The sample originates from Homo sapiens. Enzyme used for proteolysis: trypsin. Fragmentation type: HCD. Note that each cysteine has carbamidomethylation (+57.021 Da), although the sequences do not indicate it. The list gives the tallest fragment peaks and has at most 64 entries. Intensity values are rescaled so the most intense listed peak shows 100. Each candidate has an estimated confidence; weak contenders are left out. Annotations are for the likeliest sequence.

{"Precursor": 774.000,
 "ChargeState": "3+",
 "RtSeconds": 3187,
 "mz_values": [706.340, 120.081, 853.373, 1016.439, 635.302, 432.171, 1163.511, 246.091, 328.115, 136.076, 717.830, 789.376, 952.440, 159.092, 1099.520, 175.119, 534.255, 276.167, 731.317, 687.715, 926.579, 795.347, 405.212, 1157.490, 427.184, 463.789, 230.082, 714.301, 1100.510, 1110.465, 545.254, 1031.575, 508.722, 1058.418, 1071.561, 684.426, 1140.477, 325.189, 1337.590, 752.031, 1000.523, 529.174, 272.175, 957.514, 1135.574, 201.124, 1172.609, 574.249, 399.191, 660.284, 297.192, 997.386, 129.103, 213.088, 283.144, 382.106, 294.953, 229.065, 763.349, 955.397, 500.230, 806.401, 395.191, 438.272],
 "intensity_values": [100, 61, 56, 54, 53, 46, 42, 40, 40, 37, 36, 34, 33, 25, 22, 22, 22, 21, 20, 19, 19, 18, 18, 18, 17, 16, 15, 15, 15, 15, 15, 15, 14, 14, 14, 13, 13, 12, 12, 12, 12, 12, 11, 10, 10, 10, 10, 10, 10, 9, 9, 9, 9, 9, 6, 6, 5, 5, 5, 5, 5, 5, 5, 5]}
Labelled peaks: y1 +R 175.119 | y2 +T 276.167 | y3 +E 405.212 | y4 +E 534.255 | y5 +T 635.302 | y6 +A 706.340 | y7 +M[Oxidation] 853.373 | y7^2+ 427.184 | y8 +Y 1016.439 | y8^2+ 508.722 | y9 +F 1163.511 | y13^2+ 795.347 | b2 +MN 246.091 | b3 +W 432.171 | b4 +I 545.254 | b5 +D 660.284 | b6 +A 731.317 | b9 +PDD 1058.418 | b10 +V 1157.490 | y7-CH4SO 789.376 | y7-CH4SO^2+ 395.191 | y8-CH4SO 952.440 | y13-CH4SO^2+ 763.349 | b2-NH3 229.065 | b6-NH3 714.301 | b10-NH3 1140.477 | PD internal 213.088 | PDD internal 328.115 | PDDVF internal 574.249 | Imm-F 120.081 | Imm-Y 136.076 | Imm-W 159.092
Suggested sequence: MNWIDAPDDVFYM[Oxidation]ATEETR
P(correct): 99%
PTMs: oxidation on M13
Calculated mass: 2318.9824 Da
Stretches of unproven order: M1-N2, P7-D9